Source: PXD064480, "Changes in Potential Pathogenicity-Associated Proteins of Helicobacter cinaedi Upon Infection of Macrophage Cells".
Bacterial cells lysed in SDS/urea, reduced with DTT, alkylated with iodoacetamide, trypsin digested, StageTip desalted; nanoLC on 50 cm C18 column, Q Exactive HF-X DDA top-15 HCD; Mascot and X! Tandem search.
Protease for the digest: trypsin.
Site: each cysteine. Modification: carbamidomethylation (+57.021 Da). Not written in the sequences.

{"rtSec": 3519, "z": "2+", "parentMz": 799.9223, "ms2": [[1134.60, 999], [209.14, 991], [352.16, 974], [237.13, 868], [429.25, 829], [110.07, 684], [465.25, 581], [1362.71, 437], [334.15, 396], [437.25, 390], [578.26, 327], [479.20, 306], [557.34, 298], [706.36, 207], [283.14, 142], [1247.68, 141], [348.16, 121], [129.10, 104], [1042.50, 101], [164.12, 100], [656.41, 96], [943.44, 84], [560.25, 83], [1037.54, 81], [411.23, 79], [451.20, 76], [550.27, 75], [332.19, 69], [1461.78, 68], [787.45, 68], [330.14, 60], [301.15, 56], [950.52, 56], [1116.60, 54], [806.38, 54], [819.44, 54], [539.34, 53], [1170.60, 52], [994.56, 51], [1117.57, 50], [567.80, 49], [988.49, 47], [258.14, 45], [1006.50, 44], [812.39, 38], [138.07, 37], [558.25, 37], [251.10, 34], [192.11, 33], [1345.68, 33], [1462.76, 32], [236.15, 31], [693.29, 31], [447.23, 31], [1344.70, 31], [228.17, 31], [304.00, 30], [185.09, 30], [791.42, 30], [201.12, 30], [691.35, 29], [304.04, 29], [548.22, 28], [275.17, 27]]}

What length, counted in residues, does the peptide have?
Residue count: 14.

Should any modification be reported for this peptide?
No, there is none to report.

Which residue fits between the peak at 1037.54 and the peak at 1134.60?
gap=97.06; residue=proline (P); residue mass=97.05

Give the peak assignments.
- y_2, 275.17
- y_3, 332.19
- y_4, 429.25
- y_5, 557.34
- y_6, 656.41
- y_7, 787.45
- y_8, 950.52
- y_9, 1037.54
- y_10, 1134.60
- y_10++, 567.80
- y_11, 1247.68
- y_12, 1362.71
- y_13, 1461.78
- b_2, 237.13
- b_3, 352.16
- b_4, 465.25
- b_7, 812.39
- b_8, 943.44
- b_9, 1042.50
- b_10, 1170.60
- y_1-H2O, 129.10
- y_2-NH3, 258.14
- y_4-H2O, 411.23
- y_10-NH3, 1117.57
- y_12-H2O, 1344.70
- y_12-NH3, 1345.68
- b_3-H2O, 334.15
- b_4-H2O, 447.23
- a_2, 209.14
- a_4, 437.25
- p-NH3++, 791.42
- int PS, 185.09
- int VK, 228.17
- int SY, 251.10
- int PGQ, 283.14
- int PSY-H2O, 330.14
- int PSY, 348.16
- int PSYM, 479.20
- int PSYMV, 578.26
- int PSYMVK, 706.36
- Imm-H, 110.07

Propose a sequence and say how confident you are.
HVDIPSYMVKPGQK
Posterior probability: 99%
Lower-ranked matches: none found